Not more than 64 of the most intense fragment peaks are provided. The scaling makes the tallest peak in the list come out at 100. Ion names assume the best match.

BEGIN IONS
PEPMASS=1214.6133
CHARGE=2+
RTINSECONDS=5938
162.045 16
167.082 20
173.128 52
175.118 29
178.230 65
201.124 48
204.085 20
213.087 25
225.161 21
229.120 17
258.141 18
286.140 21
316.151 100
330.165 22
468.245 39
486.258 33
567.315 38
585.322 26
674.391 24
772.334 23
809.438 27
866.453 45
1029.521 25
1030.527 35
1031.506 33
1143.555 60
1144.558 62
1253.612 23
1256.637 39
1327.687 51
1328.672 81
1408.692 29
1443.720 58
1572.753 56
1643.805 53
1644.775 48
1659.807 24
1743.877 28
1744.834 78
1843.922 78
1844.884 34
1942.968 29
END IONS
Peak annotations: 175.118 (y(1) +R), 809.438 (y(7)), 866.453 (y(8) +G), 1029.521 (y(9) +Y), 1144.558 (y(10) +N[Deamidated]), 1328.672 (y(12) +AL), 1443.720 (y(13) +D), 1572.753 (y(14) +E), 1643.805 (y(15) +A), 1744.834 (y(16) +T), 1843.922 (y(17) +V), 1942.968 (y(18) +V), 201.124 (b(2) +TV), 316.151 (b(3) +D), 486.258 (b(5) +IG), 585.322 (b(6) +V), 468.245 (b(5)-H2O), 567.315 (b(6)-H2O), 173.128 (a(2)), 229.120 (int(DI)), 286.140 (int(DIG))
Candidates:
1) TVDIGVVTAEDALN[Deamidated]YGFSGVMLR (prob. 0.70)
2) something unlisted (prob. 0.30)

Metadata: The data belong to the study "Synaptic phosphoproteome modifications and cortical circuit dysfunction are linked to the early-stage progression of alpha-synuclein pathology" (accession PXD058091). The material is from Mus musculus. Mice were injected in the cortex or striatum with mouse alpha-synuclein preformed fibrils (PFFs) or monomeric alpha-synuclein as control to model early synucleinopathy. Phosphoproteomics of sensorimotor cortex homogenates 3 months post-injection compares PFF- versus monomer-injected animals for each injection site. Recorded for this sample: strain: C57; material: sensorimotor cortex homogenate; treatment: alpha-synuclein preformed fibrils; time: 3 months post-injection; extract: phosphopeptide enrichment (PolyMAC). The digesting enzyme was trypsin. Instrument = Orbitrap Fusion Lumos; fragmentation = HCD.